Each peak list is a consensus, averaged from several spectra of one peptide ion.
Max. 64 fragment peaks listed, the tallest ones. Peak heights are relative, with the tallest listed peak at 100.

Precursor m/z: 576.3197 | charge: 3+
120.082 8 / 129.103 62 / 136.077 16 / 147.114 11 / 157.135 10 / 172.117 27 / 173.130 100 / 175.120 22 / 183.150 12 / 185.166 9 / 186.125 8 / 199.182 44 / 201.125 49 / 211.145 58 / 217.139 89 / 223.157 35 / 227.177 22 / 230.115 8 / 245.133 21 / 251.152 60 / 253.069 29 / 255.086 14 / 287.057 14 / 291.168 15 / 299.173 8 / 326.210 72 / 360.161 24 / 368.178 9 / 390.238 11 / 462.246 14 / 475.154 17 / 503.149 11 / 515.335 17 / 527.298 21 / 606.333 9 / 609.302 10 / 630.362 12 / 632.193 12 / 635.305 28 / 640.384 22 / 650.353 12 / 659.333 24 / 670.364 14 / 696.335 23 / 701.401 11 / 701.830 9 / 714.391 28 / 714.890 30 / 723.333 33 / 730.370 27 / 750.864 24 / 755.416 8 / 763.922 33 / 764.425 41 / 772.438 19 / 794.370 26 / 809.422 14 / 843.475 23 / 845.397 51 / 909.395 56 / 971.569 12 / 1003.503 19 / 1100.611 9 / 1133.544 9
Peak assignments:
  173.130 a2
  201.125 b2
  764.425 y14 2+ iso1
  763.922 y14 2+
  714.890 y13 2+ iso1
  714.391 y13 2+
  843.475 y8
  175.120 y1
  772.438 y7
  515.335 y4
  670.364 y12-NH3 2+
  971.569 y9
  630.362 y5
  701.401 y6
  1100.611 y10
  606.333 y11-NH3 2+
  755.416 y7-NH3
  299.173 VAQ internal
Possible sequences: {"SLVAQQEKAAADVQLR": "99%"}
Theoretical neutral mass: 1725.9373 Da
Bonds covered: 10 of 15
Protein match: Thiol:disulfide interchange protein DsbA (dsbA, P0AEG4)
Protein positions: 152-167
Taxon: Escherichia coli
Order taken from the database: S1-L2, A4-Q6, V13-L15

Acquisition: Species: Escherichia coli. Note that fragmentation was by HCD.